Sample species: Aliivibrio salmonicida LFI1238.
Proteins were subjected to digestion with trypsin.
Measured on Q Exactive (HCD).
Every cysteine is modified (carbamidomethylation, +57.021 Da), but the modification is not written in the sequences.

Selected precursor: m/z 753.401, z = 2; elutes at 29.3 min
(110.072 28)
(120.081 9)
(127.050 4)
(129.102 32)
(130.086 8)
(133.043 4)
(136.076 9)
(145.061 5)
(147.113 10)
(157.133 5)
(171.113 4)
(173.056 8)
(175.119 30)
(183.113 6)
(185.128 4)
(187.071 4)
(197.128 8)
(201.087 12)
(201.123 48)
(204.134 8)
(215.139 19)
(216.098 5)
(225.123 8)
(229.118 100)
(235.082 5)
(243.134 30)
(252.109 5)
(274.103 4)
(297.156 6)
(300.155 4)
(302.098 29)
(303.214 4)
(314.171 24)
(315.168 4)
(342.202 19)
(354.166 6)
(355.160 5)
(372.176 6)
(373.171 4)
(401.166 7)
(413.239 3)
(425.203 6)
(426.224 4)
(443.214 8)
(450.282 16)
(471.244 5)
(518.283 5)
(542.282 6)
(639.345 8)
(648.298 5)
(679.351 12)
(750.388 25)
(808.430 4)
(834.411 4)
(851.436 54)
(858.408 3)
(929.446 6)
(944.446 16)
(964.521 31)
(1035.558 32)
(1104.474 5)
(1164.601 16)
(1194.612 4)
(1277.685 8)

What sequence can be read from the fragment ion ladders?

The precursor, m/z 753.401 with charge state 2+, has neutral mass 1504.787 Da.

y-ion series, C-terminus onward, starting at 19.018 (water plus a proton):
y1 175.119: +156.101 = R
y2 303.214: +128.095 = K
y3 450.282: +147.068 = F
y5 679.351: +229.069 = maybe D + N; order not shown
y6 750.388: +71.037 = A
y7 851.436: +101.048 = T
y8 964.521: +113.085 = L/I
y9 1035.558: +71.037 = A
y10 1164.601: +129.043 = E
y11 1277.685: +113.084 = L/I
Step from the final y ion to the whole peptide (MH+): 228.11 = maybe D + L/I, or E + V, or M + P; order not shown

Stepping through the b ions from the N-terminus, beginning from a proton (1.007):
b2 229.118: +228.111 = maybe D + L/I, or E + V, or M + P; order not shown
b3 342.202: +113.084 = L/I
b4 471.244: +129.042 = E
b5 542.282: +71.038 = A

The steps fix [228.111]LEALTA[229.069]FKR, where a mass stands for residues that they leave open. L is written for L/I.

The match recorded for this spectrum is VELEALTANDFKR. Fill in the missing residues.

VE weighs 228.111, for the gap of 228.111.
ND weighs 229.070, for the gap of 229.069.
Total: 1504.789 Da calculated, 1504.787 Da from the precursor.

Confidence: secure, 99%
Matched peaks:
- b2, 229.118
- y7, 851.436
- a2, 201.123
- y9, 1035.558
- y8, 964.521
- int EL, 243.134
- y1, 175.119
- y6, 750.388
- int LEA, 314.171
- b3, 342.202
- int LT, 215.139
- y10, 1164.601
- y3, 450.282
- y5, 679.351
- int EA, 201.087
- F immonium, 120.081
- y11, 1277.685
- y11(2+), 639.345
- int EL-H2O, 225.123
- int LT-H2O, 197.128
- int ELEA, 443.214
- int ELE-H2O, 354.166
- b5, 542.282
- int ELE, 372.176
- y9(2+), 518.283
- int AL-CO, 157.133
- b4, 471.244
- int AL, 185.128
- y7(2+), 426.224
- y2, 303.214
- y7-NH3, 834.411